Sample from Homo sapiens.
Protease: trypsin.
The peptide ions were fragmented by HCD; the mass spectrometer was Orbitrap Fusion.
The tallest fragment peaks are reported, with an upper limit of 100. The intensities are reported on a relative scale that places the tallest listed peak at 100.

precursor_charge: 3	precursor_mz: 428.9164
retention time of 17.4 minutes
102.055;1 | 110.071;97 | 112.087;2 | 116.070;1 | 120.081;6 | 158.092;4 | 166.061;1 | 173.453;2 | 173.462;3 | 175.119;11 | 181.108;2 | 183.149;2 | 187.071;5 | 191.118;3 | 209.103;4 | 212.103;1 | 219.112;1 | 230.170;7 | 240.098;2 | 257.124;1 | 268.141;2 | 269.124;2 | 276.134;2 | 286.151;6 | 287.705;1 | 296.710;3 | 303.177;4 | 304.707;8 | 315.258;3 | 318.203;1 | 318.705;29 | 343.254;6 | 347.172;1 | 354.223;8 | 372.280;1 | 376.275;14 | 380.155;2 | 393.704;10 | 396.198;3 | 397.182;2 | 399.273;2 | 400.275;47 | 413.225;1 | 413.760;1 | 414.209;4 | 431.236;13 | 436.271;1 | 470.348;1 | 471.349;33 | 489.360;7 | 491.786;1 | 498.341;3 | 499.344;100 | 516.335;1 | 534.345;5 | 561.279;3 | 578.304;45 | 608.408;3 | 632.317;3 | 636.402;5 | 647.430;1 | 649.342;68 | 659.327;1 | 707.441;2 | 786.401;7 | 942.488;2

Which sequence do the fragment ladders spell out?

The neutral mass of the precursor (m/z 428.9164, 3+) is 1283.727 Da.

Stepping through the y ions from the C-terminus, beginning from water plus a proton (19.018):
y1 175.119: +156.101 = R
y2 303.177: +128.058 = Q
y3 431.236: +128.059 = Q
y4 578.304: +147.068 = F
y5 649.342: +71.038 = A
y6 786.401: +137.059 = H
y ion 942.488: +156.087 = tentatively R, or G + V, order unknown
Last y -> MH+ (whole peptide): 342.25 = L/I with the terminal +229.16

With a proton (1.007) as the starting point, the b ladder from the N-terminus reads:
b1 343.254: +342.247 = L/I with the terminal +229.16
b2 400.275: +57.021 = G
b3 499.344: +99.069 = V
b4 636.402: +137.058 = H
b5 707.441: +71.039 = A

The matching peptide is [+229.1629]-IGVHAFQQR; 1283.730 Da is its calculated mass. The mass differences alone cannot distinguish L from I.

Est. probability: 0.99
Fragment ions: 175.119 y1 | 303.177 y2 | 431.236 y3 | 578.304 y4 | 649.342 y5 | 786.401 y6 | 393.704 y6^2 | 942.488 y8 | 343.254 b1 | 400.275 b2 | 499.344 b3 | 636.402 b4 | 318.705 b4^2 | 707.441 b5 | 354.223 b5^2 | 491.786 b7^2 | 158.092 y1-17 | 286.151 y2-17 | 413.225 y3-18 | 414.209 y3-17 | 561.279 y4-17 | 632.317 y5-17 | 315.258 a1 | 372.280 a2 | 471.349 a3 | 608.408 a4 | 181.108 internal-HA-28 | 191.118 internal-AF-28 | 209.103 internal-HA | 219.112 internal-AF | 257.124 internal-QQ | 276.134 internal-FQ | 347.172 internal-AFQ | 110.071 immonium H | 112.087 immonium R-17 | 120.081 immonium F | 230.170 tag ion